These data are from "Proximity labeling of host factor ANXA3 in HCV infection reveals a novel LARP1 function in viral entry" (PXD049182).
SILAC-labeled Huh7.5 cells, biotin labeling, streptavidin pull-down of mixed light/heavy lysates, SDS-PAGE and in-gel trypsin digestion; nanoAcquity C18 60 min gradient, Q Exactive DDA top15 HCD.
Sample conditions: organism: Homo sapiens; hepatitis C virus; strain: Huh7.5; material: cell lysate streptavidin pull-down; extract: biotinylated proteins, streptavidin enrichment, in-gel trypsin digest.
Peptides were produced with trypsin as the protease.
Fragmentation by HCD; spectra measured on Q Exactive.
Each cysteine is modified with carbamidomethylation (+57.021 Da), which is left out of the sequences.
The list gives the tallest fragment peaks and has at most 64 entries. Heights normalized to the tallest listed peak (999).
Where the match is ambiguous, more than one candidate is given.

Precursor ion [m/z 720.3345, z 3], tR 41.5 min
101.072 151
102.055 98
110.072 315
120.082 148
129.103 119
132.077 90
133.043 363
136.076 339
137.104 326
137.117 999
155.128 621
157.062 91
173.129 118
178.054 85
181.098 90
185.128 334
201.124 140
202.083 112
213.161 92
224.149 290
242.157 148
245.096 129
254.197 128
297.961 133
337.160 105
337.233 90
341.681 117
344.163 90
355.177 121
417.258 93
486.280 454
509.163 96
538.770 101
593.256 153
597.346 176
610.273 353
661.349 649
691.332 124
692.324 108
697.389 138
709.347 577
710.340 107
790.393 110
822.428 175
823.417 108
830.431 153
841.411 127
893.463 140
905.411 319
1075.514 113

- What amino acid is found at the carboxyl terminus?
  Lysine, K.

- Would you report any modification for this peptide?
  Yes, the peptide carries oxidation on M15 and a heavy SILAC label on K18.

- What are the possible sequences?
  QAHLCVLASNCDEPM[+15.9949]YVK[+8.0142] - 98%

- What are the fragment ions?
    137.117 y1-H2O
  661.349 y5
  155.128 y1
  709.347 b6
  133.043 immonium C(cam)
  610.273 b5
  136.076 immonium Y
  185.128 int LA
  905.411 y7
  110.072 immonium H
  597.346 y5-CH4SO
  822.428 b7
  593.256 b5-NH3
  101.072 a1
  893.463 b8
  245.096 int PM[+15.9949]
  254.197 y2
  691.332 b6-H2O
  355.177 b6(2+)
  202.083 int SN
  790.393 y6
  692.324 b6-NH3
  337.160 b3
  538.770 b10-H2O(2+)
  102.055 immonium E
  417.258 y3
  213.161 int VL